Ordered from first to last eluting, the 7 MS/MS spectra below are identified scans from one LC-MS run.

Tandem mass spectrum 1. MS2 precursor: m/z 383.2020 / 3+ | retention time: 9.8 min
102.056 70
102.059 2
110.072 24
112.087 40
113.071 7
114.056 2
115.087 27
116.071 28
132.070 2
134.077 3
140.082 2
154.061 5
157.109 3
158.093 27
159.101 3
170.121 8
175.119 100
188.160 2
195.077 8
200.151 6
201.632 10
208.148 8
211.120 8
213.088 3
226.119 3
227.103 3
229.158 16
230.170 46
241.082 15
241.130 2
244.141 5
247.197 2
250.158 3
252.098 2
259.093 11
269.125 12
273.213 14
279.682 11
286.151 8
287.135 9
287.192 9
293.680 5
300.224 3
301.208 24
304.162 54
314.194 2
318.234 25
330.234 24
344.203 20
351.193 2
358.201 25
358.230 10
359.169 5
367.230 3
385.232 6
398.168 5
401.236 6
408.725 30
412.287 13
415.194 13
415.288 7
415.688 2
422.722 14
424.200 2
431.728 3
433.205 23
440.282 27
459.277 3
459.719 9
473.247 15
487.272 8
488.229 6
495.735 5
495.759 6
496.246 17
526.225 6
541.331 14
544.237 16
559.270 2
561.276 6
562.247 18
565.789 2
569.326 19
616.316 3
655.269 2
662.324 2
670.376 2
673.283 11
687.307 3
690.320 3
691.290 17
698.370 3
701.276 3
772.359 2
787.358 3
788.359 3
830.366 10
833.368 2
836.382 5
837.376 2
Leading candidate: (tmt)-AREEEER
Match confidence: 0.99
Annotated peaks:
imm. E: 102.056
imm. R-NH3: 112.087
y1-H2O: 157.109
y1-NH3: 158.093
y1: 175.119
b2++: 229.158
cleaved tag: 230.170
a1: 273.213
y2-H2O: 286.151
y2-NH3: 287.135
b3++: 293.680
b1: 301.208
y2: 304.162
b4++: 358.201
y3-H2O: 415.194
y6-NH3++: 415.688
b5++: 422.722
y6++: 424.200
y3: 433.205
b2-NH3: 440.282
y4-H2O: 544.237
y4: 562.247
b3-NH3: 569.326
y5-H2O: 673.283
y5: 691.290
b4-NH3: 698.370
y6-NH3: 830.366

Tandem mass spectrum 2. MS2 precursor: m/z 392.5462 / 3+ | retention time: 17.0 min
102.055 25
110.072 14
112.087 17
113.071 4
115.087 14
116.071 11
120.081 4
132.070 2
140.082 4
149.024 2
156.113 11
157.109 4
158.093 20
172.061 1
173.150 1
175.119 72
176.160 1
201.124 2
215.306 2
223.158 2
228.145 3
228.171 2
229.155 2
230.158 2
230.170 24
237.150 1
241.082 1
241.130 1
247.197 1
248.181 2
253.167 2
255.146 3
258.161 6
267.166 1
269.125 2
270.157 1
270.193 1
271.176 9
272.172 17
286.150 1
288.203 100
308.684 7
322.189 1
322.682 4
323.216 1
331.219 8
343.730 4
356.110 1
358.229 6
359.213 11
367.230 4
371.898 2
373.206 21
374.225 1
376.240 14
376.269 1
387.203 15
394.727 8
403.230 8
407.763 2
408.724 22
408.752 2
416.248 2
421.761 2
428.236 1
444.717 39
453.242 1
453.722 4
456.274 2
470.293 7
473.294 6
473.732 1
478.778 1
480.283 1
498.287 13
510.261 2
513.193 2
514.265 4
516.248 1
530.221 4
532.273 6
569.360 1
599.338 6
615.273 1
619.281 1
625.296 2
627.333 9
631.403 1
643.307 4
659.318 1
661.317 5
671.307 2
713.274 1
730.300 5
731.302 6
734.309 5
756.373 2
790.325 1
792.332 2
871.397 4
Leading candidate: (tmt)-EREEDLR
Match confidence: 0.99
Annotated peaks:
imm. E: 102.055
imm. R-NH3: 112.087
y1-H2O: 157.109
y1-NH3: 158.093
y1: 175.119
cleaved tag: 230.170
b2++: 258.161
y2-H2O: 270.193
y2-NH3: 271.176
internal RE: 286.150
y2: 288.203
b3++: 322.682
a1: 331.219
b1: 359.213
b4++: 387.203
y3: 403.230
b5++: 444.717
b2-NH3: 498.287
y4-H2O: 514.265
internal REED: 530.221
y4: 532.273
b3-NH3: 627.333
y5-H2O: 643.307
y5: 661.317
b4-NH3: 756.373
b5-NH3: 871.397

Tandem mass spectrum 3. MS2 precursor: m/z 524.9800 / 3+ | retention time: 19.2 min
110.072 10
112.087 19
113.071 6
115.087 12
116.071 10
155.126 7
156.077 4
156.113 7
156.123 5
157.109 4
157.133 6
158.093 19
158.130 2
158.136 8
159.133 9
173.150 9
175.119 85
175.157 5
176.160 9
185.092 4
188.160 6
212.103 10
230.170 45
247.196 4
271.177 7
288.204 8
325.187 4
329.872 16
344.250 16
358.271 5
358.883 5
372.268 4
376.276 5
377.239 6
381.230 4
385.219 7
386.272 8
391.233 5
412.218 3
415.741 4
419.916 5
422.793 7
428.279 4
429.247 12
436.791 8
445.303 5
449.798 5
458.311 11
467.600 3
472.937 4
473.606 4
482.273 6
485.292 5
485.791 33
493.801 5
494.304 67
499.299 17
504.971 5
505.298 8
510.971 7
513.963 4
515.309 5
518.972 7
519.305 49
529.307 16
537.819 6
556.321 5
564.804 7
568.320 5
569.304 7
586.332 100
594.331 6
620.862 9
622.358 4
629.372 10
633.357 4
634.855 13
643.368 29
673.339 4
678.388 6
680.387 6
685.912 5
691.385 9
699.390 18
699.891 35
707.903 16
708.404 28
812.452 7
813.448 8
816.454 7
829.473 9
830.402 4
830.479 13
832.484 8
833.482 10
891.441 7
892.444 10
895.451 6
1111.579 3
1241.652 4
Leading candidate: (tmt)-RK(tmt)EDSPNLR
Match confidence: 0.99
Annotated peaks:
imm. R-NH3: 112.087
y1-H2O: 157.109
y1-NH3: 158.093
y1: 175.119
internal SP: 185.092
internal PN: 212.103
cleaved tag: 230.170
y2-NH3: 271.177
y2: 288.204
internal PNL: 325.187
b2++: 372.268
y3-NH3: 385.219
b1: 386.272
internal SPNL: 412.218
b3-NH3++: 428.279
b3++: 436.791
y4-NH3: 482.273
b4-NH3++: 485.791
b4++: 494.304
y4: 499.299
precursor-H2O+++: 518.972
precursor-NH3+++: 519.305
b5-NH3++: 529.307
b5++: 537.819
y5-H2O: 568.320
y5-NH3: 569.304
y5: 586.332
y8++: 594.331
b7-NH3++: 634.855
b7++: 643.368
y7: 830.402

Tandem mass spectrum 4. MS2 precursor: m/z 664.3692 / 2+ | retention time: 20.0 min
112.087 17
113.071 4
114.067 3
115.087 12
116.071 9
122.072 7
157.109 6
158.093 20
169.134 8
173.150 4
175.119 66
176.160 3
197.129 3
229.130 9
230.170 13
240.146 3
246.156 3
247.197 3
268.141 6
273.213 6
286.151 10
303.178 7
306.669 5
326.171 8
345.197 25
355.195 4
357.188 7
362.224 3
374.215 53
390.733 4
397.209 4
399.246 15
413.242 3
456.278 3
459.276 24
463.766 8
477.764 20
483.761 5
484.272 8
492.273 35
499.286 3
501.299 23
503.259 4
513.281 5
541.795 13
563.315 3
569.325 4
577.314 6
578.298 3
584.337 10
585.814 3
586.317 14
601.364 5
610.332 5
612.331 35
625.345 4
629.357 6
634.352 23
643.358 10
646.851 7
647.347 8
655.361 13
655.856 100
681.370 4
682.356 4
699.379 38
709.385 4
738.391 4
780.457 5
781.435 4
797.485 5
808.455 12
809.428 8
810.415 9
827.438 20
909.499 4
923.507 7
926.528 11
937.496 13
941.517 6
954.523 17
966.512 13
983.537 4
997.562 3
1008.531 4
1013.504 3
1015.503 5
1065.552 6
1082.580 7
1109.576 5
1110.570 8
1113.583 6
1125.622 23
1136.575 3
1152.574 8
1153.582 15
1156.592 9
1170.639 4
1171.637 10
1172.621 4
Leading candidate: (tmt)-DRQPVEAGAR
Match confidence: 0.99
Annotated peaks:
imm. R-NH3: 112.087
y1-H2O: 157.109
y1-NH3: 158.093
internal PV-CO: 169.134
y1: 175.119
internal PV: 197.129
y2-NH3: 229.130
cleaved tag: 230.170
y2: 246.156
y3-NH3: 286.151
y3: 303.178
internal PVE: 326.171
b1: 345.197
y4-NH3: 357.188
y4: 374.215
internal PVEA: 397.209
b5++: 413.242
b6++: 477.764
y9-NH3++: 483.761
b2-NH3: 484.272
y9++: 492.273
b2: 501.299
y5: 503.259
b7++: 513.281
b8++: 541.795
b9++: 577.314
a3: 601.364
b3-NH3: 612.331
b3: 629.357
precursor-H2O++: 655.361
precursor-NH3++: 655.856
y7-H2O: 681.370
y7-NH3: 682.356
y7: 699.379
b4-NH3: 709.385
b5-NH3: 808.455
y8-H2O: 809.428
y8-NH3: 810.415
y8: 827.438
a6: 926.528
b6-NH3: 937.496
b6: 954.523
y9-NH3: 966.512
y9: 983.537
b7-NH3: 1008.531
b8-NH3: 1065.552
b8: 1082.580

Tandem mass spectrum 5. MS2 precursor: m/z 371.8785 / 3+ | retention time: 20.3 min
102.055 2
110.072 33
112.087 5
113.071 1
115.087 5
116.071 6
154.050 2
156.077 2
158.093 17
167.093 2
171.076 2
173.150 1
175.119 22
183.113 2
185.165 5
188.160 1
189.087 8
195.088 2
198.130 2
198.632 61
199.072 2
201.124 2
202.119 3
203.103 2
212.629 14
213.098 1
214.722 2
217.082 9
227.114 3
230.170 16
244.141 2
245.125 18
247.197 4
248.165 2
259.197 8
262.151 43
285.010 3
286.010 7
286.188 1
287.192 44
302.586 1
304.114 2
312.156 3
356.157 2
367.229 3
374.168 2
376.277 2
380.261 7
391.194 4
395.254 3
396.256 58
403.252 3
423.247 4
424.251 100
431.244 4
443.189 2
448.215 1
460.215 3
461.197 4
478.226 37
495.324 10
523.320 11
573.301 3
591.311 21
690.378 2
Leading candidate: (tmt)-GHVISESR
Match confidence: 0.99
Annotated peaks:
imm. E: 102.055
imm. H: 110.072
imm. R-NH3: 112.087
y1-NH3: 158.093
y1: 175.119
internal IS-H2O: 183.113
internal SE-CO: 189.087
internal SE-H2O: 199.072
internal IS: 201.124
b2++: 212.629
internal SE: 217.082
cleaved tag: 230.170
y2-H2O: 244.141
y2-NH3: 245.125
a1: 259.197
y2: 262.151
b1: 287.192
internal SES: 304.114
y3-NH3: 374.168
y3: 391.194
a2: 396.256
b2: 424.251
y4-H2O: 460.215
y4-NH3: 461.197
y4: 478.226
a3: 495.324
b3: 523.320
y5-H2O: 573.301
y5: 591.311
y6: 690.378

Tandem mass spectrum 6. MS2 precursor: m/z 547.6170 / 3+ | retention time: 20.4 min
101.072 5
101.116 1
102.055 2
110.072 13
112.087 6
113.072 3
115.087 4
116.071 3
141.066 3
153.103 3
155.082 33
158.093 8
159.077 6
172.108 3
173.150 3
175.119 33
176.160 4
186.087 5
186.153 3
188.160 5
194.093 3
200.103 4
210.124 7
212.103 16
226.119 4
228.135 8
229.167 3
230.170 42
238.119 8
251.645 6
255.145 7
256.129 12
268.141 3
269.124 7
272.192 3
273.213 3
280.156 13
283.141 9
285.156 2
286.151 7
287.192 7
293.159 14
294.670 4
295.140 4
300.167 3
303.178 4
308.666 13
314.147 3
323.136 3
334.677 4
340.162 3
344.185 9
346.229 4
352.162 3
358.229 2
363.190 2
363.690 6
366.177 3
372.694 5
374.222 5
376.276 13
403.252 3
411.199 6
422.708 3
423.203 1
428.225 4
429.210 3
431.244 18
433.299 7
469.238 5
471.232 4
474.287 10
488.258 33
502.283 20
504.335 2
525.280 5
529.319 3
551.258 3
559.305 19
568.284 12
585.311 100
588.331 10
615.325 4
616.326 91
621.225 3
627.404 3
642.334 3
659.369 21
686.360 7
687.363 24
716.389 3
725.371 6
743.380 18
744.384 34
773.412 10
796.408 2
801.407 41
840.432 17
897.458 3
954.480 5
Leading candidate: (tmt)-GSGAGGAGGPGTPGGAQR
Match confidence: 0.99
Annotated peaks:
imm. Q: 101.072
imm. R-NH3: 112.087
internal GT-H2O: 141.066
internal GP: 155.082
y1-NH3: 158.093
internal GT: 159.077
internal AQ-CO: 172.108
y1: 175.119
internal GAG: 186.087
internal AQ: 200.103
internal GGP: 212.103
cleaved tag: 230.170
internal PGT-H2O: 238.119
internal PGT: 256.129
internal GGPG: 269.124
internal AGGP: 283.141
y2-NH3: 286.151
b1: 287.192
y6++: 293.159
y2: 303.178
internal GGAQ: 314.147
y7-H2O++: 334.677
a2: 346.229
y8-H2O++: 363.190
b2: 374.222
a3: 403.252
internal PGGAQ: 411.199
b3: 431.244
y5-NH3: 471.232
a4: 474.287
y5: 488.258
b4: 502.283
b5: 559.305
y6-NH3: 568.284
y6: 585.311
a6: 588.331
b6: 616.326
a7: 659.369
y7: 686.360
b7: 687.363
a8: 716.389
y8-H2O: 725.371
y8: 743.380
b8: 744.384
a9: 773.412
b9: 801.407
y9: 840.432
y10: 897.458
y11: 954.480

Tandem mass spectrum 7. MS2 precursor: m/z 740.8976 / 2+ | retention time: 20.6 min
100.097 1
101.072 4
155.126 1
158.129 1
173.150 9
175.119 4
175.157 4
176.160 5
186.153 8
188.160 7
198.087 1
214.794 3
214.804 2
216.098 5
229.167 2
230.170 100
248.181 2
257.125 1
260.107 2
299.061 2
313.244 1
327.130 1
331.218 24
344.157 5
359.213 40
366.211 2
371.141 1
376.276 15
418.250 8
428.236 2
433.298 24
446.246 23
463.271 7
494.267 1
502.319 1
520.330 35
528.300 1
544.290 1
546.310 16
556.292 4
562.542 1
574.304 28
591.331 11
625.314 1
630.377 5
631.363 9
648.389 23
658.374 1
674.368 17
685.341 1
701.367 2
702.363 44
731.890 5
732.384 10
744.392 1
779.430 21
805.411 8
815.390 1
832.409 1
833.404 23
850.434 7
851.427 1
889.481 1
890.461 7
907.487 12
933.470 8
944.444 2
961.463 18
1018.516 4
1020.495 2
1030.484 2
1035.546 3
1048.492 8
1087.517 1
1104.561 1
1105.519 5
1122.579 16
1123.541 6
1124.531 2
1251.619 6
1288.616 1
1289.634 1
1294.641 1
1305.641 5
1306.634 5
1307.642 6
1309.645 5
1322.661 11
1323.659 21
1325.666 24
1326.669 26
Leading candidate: (tmt)-ESQQMQSGK(tmt)
Match confidence: 0.99
Annotated peaks:
imm. Q: 101.072
internal SQ-H2O: 198.087
internal SQ: 216.098
cleaved tag: 230.170
internal QQ: 257.125
internal QM: 260.107
a1: 331.218
internal SQQ: 344.157
b1: 359.213
y1: 376.276
a2: 418.250
b2-H2O: 428.236
y2: 433.298
b2: 446.246
y3-H2O: 502.319
y3: 520.330
a3: 546.310
b3-H2O: 556.292
b3: 574.304
y4-H2O: 630.377
y4-NH3: 631.363
y4: 648.389
a4: 674.368
b4-NH3: 685.341
b4: 702.363
precursor-H2O++: 731.890
precursor-NH3++: 732.384
y5: 779.430
a5: 805.411
b5-H2O: 815.390
b5: 833.404
y6-H2O: 889.481
y6-NH3: 890.461
y6: 907.487
a6: 933.470
b6-NH3: 944.444
b6: 961.463
y7-NH3: 1018.516
a7: 1020.495
b7-H2O: 1030.484
y7: 1035.546
b7: 1048.492
y8-H2O: 1104.561
b8: 1105.519
y8: 1122.579

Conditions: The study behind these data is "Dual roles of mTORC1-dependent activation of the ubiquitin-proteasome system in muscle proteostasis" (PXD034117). Origin (species): Mus musculus. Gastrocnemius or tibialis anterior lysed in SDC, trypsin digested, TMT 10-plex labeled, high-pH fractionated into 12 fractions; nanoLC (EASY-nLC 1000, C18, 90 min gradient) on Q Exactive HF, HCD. The sample: material: skeletal muscle. Proteins were cut into peptides with trypsin. For these measurements the instrument was Q Exactive HF.